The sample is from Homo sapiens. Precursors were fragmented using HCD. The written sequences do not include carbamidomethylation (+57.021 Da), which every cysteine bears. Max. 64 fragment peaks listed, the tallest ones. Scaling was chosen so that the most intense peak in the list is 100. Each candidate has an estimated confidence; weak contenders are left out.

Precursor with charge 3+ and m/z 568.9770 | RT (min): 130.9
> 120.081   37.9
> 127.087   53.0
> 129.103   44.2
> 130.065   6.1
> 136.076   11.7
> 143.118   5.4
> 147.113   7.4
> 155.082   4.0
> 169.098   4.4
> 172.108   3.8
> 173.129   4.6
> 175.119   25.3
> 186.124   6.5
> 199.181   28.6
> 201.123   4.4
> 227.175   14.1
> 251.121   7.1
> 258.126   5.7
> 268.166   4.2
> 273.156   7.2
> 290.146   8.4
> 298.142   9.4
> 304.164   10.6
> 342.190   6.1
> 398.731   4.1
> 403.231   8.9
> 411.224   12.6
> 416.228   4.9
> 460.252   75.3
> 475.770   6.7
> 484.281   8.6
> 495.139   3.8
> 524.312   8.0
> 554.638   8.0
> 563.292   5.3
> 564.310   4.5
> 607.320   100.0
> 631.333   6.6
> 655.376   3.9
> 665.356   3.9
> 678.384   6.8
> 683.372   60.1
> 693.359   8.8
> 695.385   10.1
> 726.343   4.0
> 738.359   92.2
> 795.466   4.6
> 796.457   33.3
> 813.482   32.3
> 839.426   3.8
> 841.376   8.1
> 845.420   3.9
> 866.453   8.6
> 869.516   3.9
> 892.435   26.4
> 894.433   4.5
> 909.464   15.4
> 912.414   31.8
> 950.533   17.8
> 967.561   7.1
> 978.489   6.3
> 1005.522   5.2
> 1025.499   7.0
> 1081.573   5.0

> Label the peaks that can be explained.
{"175.119": "y1", "290.146": "y2", "403.231": "y3", "460.252": "y4", "607.320": "y5", "304.164": "y5^2", "738.359": "y6", "909.464": "y7", "273.156": "b3", "683.372": "b7", "342.190": "b7^2", "796.457": "b8", "398.731": "b8^2", "967.561": "b9", "484.281": "b9^2", "892.435": "y7-17", "1005.522": "y8-17", "665.356": "b7-18", "950.533": "b9-17", "475.770": "b9-17^2", "1081.573": "b10-17", "655.376": "a7", "169.098": "internal PA", "186.124": "internal GK", "199.181": "internal LL-28", "227.175": "internal LL", "298.142": "internal PAE", "411.224": "internal PAEL", "524.312": "internal PAELL", "120.081": "F immonium"}

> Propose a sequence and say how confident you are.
{"SGKPAELLK(+43.01)MFGIDR": "99%"}

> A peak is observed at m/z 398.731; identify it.
Peak m/z 398.731 -> b8^2: the first 8 residues (SGKPAELL), charge 2+.